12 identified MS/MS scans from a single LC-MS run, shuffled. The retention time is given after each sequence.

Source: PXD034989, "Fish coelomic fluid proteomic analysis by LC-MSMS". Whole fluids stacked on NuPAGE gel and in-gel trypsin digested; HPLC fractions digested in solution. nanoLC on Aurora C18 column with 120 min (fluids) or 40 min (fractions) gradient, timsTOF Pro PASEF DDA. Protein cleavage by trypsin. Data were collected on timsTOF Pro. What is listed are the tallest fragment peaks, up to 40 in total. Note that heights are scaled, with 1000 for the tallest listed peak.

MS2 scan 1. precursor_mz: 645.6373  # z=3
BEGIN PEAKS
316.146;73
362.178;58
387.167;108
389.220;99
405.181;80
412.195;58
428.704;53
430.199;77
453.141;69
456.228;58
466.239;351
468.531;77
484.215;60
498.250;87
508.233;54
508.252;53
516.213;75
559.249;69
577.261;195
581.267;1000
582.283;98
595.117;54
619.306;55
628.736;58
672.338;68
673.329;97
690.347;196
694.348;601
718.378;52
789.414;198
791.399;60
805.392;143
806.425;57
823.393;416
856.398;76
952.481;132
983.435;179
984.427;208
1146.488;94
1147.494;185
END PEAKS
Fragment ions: 581.267 is y5 | 694.348 is y6 | 823.393 is y7 | 466.239 is y4 | 789.414 is b7 | 690.347 is b6 | 577.261 is b5 | 983.435 is y8 | 805.392 is y7-18 | 952.481 is b8 | 389.220 is int QFL | 673.329 is b6-17 | 1146.488 is y9 | 430.199 is b4 | 453.141 is int YC[Carbamidomethyl]E | 559.249 is b5-18 | 672.338 is b6-18 | 362.178 is y3-17 | 412.195 is y7(2+)
Plausible peptides:
1. ATEQFLVYC[Carbamidomethyl]EIDSFGR, probability 0.99
RT: 81.9 min

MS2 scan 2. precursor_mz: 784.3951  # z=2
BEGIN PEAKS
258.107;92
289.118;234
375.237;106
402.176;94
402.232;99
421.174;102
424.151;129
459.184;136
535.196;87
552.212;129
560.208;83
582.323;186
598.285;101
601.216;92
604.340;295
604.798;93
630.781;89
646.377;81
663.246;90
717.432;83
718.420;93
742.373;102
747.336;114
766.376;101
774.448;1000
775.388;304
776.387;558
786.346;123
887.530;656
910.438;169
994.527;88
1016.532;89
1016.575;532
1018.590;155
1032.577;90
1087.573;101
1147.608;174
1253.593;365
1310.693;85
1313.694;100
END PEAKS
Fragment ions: 774.448 is y7 | 887.530 is y8 | 1016.575 is y9 | 775.388 is parent-18(2+) | 604.340 is y5 | 1147.608 is y10 | 552.212 is b4 | 375.237 is y3 | 421.174 is b3 | 258.107 is b2 | 663.246 is b5-18 | 535.196 is b4-17 | 1310.693 is y11 | 717.432 is y6
Plausible peptides:
1. QEYMELGLTQTVR, probability 0.99
RT: 61.5 min

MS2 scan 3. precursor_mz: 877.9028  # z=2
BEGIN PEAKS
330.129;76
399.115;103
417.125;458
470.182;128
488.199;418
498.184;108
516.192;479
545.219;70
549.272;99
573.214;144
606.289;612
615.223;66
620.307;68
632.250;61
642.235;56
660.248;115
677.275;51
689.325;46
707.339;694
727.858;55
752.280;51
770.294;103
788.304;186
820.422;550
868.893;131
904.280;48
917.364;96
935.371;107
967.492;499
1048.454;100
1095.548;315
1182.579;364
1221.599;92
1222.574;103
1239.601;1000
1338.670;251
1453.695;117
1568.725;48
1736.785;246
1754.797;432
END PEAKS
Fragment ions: 1239.601 is y11 | 707.339 is y6 | 606.289 is y5 | 820.422 is y7 | 967.492 is y8 | 516.192 is b5 | 417.125 is b4 | 1754.797 is parent | 488.199 is a5 | 1182.579 is y10 | 1095.548 is y9 | 1338.670 is y12 | 788.304 is b8 | 573.214 is b6 | 868.893 is parent-18(2+) | 1453.695 is y13 | 660.248 is b7 | 498.184 is b5-18 | 935.371 is b9 | 770.294 is b8-18 | 1222.574 is y11-17 | 399.115 is b4-18 | 1048.454 is b10 | 549.272 is y4 | 917.364 is b9-18 | 1221.599 is y11-18 | 330.129 is int DDV | 545.219 is a6 | 620.307 is y11(2+) | 632.250 is a7 | 642.235 is b7-18 | 1568.725 is y14 | 689.325 is y6-18
Plausible peptides:
1. GEDDVGSQFLTGC[Carbamidomethyl]LEK, probability 0.99
RT: 65.8 min

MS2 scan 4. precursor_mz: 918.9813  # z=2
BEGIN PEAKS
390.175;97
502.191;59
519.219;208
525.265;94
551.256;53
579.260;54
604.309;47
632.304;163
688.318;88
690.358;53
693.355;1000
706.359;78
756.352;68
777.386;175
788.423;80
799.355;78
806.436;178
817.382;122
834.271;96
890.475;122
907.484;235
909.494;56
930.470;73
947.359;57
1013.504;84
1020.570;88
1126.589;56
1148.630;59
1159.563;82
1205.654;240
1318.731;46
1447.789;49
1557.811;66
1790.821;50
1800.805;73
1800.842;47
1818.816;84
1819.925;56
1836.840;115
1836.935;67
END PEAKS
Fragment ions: 693.355 is y7 | 1205.654 is y12 | 907.484 is y9 | 519.219 is b4 | 806.436 is y8 | 632.304 is b5 | 817.382 is b7 | 390.175 is b3 | 525.265 is y5 | 1020.570 is y10 | 1013.504 is b9-18 | 788.423 is y15(2+) | 930.470 is b8 | 1836.935 is parent | 1557.811 is y15-18 | 1148.630 is y11 | 502.191 is b4-17 | 1126.589 is b10-18 | 1447.789 is y14 | 604.309 is a5 | 1318.731 is y13
Plausible peptides:
1. NFQELGQITIPAGSFSK, probability 0.99
RT: 76.8 min

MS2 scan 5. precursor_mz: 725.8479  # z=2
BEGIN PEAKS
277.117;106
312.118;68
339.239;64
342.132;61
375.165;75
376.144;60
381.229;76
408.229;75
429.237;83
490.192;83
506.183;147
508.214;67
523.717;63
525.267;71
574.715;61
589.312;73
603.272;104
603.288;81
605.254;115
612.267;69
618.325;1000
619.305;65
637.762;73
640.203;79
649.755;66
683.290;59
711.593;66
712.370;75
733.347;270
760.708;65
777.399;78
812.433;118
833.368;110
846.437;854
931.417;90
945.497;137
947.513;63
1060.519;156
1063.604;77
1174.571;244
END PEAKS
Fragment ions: 618.325 is y5 | 846.437 is y7 | 733.347 is y6 | 1174.571 is y10 | 1060.519 is y9 | 506.183 is b4 | 945.497 is y8 | 605.254 is b5 | 833.368 is b7 | 277.117 is b2 | 490.192 is int DPNY | 375.165 is int PNY
Plausible peptides:
1. FENDVLDPNYPK, probability 0.99
RT: 52.7 min

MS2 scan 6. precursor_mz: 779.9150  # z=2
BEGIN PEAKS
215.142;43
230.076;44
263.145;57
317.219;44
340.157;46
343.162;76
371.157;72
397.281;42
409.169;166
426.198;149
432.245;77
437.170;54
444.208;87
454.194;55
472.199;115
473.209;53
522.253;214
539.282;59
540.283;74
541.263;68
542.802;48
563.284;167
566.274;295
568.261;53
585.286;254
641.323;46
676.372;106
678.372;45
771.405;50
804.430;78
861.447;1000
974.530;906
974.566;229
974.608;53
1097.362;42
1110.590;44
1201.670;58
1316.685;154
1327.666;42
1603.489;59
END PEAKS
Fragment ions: 861.447 is y8 | 974.530 is y9 | 563.284 is y5 | 676.372 is y6 | 804.430 is y7 | 432.245 is y4 | 771.405 is parent-17(2+) | 641.323 is b12-18(2+) | 317.219 is y3 | 1110.590 is b10-17
Plausible peptides:
1. DIDKIIGQLMDGLK, probability 0.90
RT: 96.3 min

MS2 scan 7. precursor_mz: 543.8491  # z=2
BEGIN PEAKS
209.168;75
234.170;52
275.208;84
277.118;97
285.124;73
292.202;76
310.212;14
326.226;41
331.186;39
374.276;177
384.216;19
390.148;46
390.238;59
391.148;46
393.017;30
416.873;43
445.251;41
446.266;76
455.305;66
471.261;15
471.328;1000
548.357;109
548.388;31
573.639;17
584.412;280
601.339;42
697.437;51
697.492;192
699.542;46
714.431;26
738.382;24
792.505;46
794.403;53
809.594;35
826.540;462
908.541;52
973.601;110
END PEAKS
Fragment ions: 471.328 is y4 | 826.540 is y7 | 584.412 is y5 | 697.492 is y6 | 374.276 is y3 | 973.601 is y8 | 277.118 is int FE | 275.208 is y2 | 310.212 is int LPV
Plausible peptides:
1. IFELLPVKK, probability 0.99
RT: 54.9 min

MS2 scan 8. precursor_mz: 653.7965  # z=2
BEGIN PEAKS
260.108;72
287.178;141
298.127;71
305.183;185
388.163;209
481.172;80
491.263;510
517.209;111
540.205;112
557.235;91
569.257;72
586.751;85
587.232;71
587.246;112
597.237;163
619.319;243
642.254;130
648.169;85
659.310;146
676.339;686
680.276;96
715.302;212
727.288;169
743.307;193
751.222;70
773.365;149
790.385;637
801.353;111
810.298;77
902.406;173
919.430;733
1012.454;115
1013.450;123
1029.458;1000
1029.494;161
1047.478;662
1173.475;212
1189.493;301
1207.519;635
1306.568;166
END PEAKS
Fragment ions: 919.430 is y8 | 676.339 is y6 | 1047.478 is y9 | 790.385 is y7 | 1207.519 is y10 | 491.263 is y4 | 619.319 is y5 | 388.163 is b3 | 305.183 is y3 | 902.406 is y8-17 | 773.365 is y7-17 | 659.310 is y6-17 | 517.209 is b4 | 260.108 is b2
Plausible peptides:
1. VC[Carbamidomethyl]QENGQWTGK, probability 0.99
RT: 11.9 min

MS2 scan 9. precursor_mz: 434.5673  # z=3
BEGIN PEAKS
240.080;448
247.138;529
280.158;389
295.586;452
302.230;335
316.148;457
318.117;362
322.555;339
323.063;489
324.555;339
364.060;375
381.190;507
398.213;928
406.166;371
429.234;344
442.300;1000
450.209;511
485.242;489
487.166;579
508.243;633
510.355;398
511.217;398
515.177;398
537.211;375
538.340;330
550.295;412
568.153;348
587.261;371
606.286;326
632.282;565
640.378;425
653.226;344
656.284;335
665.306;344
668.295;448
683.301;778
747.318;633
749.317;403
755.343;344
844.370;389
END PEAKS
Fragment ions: 442.300 is b4 | 398.213 is y3 | 747.318 is y6 | 632.282 is y5 | 381.190 is y3-17 | 485.242 is y4 | 316.148 is int SLD | 429.234 is int LSLD
Plausible peptides:
1. KLLSLDM[Oxidation]SHNK, probability 0.98
RT: 13.6 min

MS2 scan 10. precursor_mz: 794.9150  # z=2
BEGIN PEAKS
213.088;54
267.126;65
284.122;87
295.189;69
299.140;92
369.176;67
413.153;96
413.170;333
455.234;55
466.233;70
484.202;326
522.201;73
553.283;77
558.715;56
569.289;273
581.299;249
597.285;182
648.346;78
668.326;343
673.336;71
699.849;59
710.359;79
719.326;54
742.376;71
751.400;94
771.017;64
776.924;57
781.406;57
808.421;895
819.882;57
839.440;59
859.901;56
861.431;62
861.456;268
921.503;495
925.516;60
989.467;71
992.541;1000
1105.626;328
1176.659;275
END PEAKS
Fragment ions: 992.541 is y10 | 808.421 is y8 | 921.503 is y9 | 668.326 is b7 | 413.170 is b4 | 1105.626 is y11 | 484.202 is b5 | 1176.659 is y12 | 569.289 is a6 | 581.299 is y5 | 597.285 is b6 | 751.400 is y7 | 284.122 is b3 | 369.176 is int PAEA | 781.406 is b8 | 213.088 is b2
Plausible peptides:
1. DPAEAIAIGAVEASFK, probability 0.99
RT: 84.3 min

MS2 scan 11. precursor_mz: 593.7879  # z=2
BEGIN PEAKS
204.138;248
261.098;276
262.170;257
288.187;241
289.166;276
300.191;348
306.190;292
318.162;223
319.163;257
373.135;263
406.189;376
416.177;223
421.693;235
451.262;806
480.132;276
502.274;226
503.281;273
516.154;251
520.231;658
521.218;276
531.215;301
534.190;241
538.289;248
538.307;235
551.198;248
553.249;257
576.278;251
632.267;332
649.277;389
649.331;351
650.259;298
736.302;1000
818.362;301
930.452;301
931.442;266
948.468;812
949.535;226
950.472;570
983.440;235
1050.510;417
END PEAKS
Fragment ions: 736.302 is y7 | 948.468 is y9 | 451.262 is b4 | 520.231 is y5 | 649.277 is y6 | 406.189 is y4 | 649.331 is b6-18 | 300.191 is int IVS | 818.362 is y8-17 | 930.452 is y9-18 | 931.442 is y9-17 | 319.163 is y3 | 204.138 is y2 | 538.307 is b5 | 983.440 is b9
Plausible peptides:
1. HTIVSENSDGK, probability 0.99
RT: 6.3 min

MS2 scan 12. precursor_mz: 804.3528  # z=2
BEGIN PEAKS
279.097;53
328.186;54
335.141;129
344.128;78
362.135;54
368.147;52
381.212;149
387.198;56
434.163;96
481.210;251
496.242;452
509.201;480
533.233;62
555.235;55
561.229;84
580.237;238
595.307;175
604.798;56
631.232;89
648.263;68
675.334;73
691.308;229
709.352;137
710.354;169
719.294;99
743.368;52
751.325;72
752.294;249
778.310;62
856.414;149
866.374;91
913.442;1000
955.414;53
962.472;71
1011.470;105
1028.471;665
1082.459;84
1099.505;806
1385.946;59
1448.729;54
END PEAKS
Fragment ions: 913.442 is y8 | 1099.505 is y10 | 1028.471 is y9 | 509.201 is b4 | 496.242 is y4 | 481.210 is a4 | 752.294 is b7 | 580.237 is b5 | 595.307 is y5 | 381.212 is y3 | 856.414 is y7 | 709.352 is y6 | 344.128 is b3-18 | 362.135 is b3
Plausible peptides:
1. [Gln->pyro-Glu]-QSYFADGFNVDFSK, probability 0.99
RT: 86.1 min